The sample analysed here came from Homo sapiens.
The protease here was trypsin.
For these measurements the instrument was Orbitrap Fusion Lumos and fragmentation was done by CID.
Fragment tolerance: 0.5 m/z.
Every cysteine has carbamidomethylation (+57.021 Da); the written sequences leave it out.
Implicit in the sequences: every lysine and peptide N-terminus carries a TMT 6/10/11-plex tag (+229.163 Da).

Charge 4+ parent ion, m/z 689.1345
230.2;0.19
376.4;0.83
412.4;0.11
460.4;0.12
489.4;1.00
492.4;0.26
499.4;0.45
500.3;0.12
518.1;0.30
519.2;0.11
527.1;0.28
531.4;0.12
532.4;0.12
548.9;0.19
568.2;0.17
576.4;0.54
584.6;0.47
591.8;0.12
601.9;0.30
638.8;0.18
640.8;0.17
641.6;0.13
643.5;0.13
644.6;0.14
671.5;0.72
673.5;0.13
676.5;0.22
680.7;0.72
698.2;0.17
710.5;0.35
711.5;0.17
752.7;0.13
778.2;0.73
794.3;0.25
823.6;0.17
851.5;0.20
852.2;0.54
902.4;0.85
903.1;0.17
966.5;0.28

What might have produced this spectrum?
GLVPNLQTFCNLAIGCHRPK
Probability correct: 99%
Also possible: none found

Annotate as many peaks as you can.
902.4 (y13^2); 376.4 (y1); 778.2 (y11^2); 671.5 (b10-H2O^2); 680.7 (b10^2); 584.6 (y8^2); 499.4 (b3); 710.5 (b5); 601.9 (y13^3); 966.5 (y14^2 or y6-NH3); 527.1 (b8^2); 492.4 (y6^2); 794.3 (b12^2); 851.5 (y12^2); 548.9 (y7^2); 698.2 (y10^2); 711.5 (b5+i); 823.6 (b6); 568.2 (y12^3); 644.6 (y14^3); 752.7 (y17^3); 500.3 (b3+i)

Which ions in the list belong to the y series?
y1, y6, y7, y8, y10, y11, y12, y13, y14 and y17.